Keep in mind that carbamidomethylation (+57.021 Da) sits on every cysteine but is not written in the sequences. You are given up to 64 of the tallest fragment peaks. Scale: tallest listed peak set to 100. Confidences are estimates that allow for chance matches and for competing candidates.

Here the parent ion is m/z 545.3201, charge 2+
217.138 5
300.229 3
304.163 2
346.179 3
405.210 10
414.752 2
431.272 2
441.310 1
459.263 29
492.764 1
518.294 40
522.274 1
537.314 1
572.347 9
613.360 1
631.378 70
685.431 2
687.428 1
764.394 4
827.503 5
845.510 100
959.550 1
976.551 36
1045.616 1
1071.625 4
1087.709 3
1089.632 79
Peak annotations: {"845.510": "y6", "1089.632": "p", "631.378": "y5", "518.294": "y4", "976.551": "y7", "459.263": "b3", "405.210": "y3", "572.347": "b4", "827.503": "y6-H2O", "217.138": "a2", "346.179": "internal-MK(hib)", "685.431": "b5", "431.272": "a3", "304.163": "y2", "441.310": "internal-K(hib)IL"}
Candidate: LMK(hib)ILTER, good
Modified residues: hydroxyisobutyrylation on K3
Elemental formula: C48H88N12O14S
Monoisotopic mass: 1088.6264 Da
Error: -0.7 ppm
Backbone bonds with an ion: 6 of 7
Neutral mass: 1088.626 Da
Cleavage: one end was not made by the enzyme
Order not shown by the fragments: E7-R8

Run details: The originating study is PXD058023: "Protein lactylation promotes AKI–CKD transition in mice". Sampled organism(s): Mus musculus. Experimental condition: material: kidney. Digestion: trypsin. The instrument used was timsTOF Pro. Fragment m/z values are singly charged equivalents where a charge could be assigned, and as recorded otherwise.